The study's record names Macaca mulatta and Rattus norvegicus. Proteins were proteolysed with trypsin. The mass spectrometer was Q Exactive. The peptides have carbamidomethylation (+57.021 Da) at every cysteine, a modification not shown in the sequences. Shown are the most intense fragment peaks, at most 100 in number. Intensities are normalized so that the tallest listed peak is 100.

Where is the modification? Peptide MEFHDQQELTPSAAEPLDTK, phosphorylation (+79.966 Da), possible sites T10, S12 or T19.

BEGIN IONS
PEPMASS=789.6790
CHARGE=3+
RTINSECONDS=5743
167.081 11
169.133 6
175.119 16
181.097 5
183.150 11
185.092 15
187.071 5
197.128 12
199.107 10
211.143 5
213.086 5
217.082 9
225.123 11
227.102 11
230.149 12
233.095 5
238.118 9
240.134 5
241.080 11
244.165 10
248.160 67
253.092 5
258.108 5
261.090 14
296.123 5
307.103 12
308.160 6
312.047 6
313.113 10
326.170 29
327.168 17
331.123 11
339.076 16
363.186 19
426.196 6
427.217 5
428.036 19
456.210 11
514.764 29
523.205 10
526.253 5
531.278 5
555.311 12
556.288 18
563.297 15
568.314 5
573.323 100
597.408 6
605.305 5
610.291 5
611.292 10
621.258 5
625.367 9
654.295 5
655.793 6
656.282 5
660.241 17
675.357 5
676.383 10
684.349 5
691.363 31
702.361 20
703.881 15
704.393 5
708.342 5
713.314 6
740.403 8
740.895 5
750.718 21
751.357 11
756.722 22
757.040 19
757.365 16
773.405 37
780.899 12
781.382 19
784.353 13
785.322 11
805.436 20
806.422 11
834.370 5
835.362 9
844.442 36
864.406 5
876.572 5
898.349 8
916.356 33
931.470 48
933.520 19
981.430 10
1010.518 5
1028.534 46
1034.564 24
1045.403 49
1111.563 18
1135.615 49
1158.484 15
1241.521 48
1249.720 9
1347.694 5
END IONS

With the modification on T10 there is a fit to y10^2+ at 514.764, y9 at 931.470 and y10 at 1028.534; with it on S12 there is not. Compatible with y2 at 248.160, y5 at 573.323 and y9 at 931.470: T10. Not compatible: T19. MEFHDQQELT[Phospho]PSAAEPLDTK, with T10 as the site.

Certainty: firm, 99%
Ion assignments: 248.16 is y2, 363.19 is y3, 573.32 is y5, 702.36 is y6, 773.41 is y7, 844.44 is y8, 931.47 is y9, 1028.53 is y10, 514.76 is y10^2+, 261.09 is b2, 660.24 is b5, 916.36 is b7, 1045.40 is b8, 523.21 is b8^2+, 1158.48 is b9, 230.15 is y2-H2O, 555.31 is y5-H2O, 684.35 is y6-H2O, 1010.52 is y10-H2O, 1111.56 is y11-H3PO4, 898.35 is b7-H2O, 1241.52 is b10-H3PO4, 621.26 is b10-H3PO4^2+, 713.31 is b12-H3PO4^2+, 784.35 is b14-H3PO4^2+, 233.10 is a2, 167.08 is int(PS-H2O), 183.15 is int(PL-CO), 185.09 is int(PS), 199.11 is int(EP-CO), 211.14 is int(PL), 217.08 is int(DT), 227.10 is int(EP), 253.09 is int(HD), 258.11 is int(QE), 326.17 is int(PLD), 327.17 is int(PSAA), 427.22 is int(PLDT), 456.21 is int(PSAAE)